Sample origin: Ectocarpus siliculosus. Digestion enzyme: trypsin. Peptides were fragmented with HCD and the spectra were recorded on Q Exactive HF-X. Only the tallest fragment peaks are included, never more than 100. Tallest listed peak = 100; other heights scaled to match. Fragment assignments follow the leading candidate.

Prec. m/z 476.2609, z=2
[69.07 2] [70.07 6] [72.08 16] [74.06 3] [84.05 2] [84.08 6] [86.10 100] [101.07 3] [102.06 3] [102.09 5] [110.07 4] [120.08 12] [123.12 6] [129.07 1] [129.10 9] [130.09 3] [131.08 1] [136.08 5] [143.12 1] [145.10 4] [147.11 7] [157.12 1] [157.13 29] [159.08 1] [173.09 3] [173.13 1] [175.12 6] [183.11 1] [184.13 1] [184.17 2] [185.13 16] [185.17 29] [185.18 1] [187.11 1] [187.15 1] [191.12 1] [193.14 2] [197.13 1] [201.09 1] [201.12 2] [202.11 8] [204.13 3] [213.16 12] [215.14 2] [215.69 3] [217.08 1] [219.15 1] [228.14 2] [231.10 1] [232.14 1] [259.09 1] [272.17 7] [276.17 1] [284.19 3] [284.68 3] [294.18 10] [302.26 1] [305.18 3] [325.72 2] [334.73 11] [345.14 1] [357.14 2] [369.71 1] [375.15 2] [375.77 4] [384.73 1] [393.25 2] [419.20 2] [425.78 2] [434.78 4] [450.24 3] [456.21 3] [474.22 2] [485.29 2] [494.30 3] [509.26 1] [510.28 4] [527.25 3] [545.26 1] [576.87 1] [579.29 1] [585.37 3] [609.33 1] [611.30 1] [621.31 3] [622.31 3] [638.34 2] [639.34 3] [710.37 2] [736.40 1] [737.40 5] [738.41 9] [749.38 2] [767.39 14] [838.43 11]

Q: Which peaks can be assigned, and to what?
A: 147.11 is y1, 294.18 is y2, 393.25 is y3, 494.30 is y4, 710.37 is y6, 767.39 is y7, 838.43 is y8, 185.13 is b2, 129.10 is y1-H2O, 130.09 is y1-NH3, 276.17 is y2-H2O, 749.38 is y7-H2O, 157.13 is a2, 101.07 is internal AG-CO, 129.07 is internal AG, 131.08 is internal GT-CO, 159.08 is internal GT, 173.13 is internal TV-CO, 183.11 is internal TV-H2O, 201.12 is internal TV, 217.08 is internal TD, 345.14 is internal AGTD, 375.15 is internal GTDT, 72.08 is immonium V, 74.06 is immonium T, 84.08 is immonium K-NH3, 86.10 is immonium L/I, 120.08 is immonium F

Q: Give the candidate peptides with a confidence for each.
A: IAGTDTVFK - 99%

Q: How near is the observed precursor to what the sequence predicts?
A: Compared with the calculated m/z (476.2609), the error amounts to -0.1 ppm.

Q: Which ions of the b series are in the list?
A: b2.

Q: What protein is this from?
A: DUF2061 domain-containing protein (Esi_0064_0057, D8LRA7), residues 225 to 233.

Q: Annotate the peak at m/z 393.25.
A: Ion: y3. m/z: 393.25. Corresponds to the last 3 residues (VFK), charge 1+.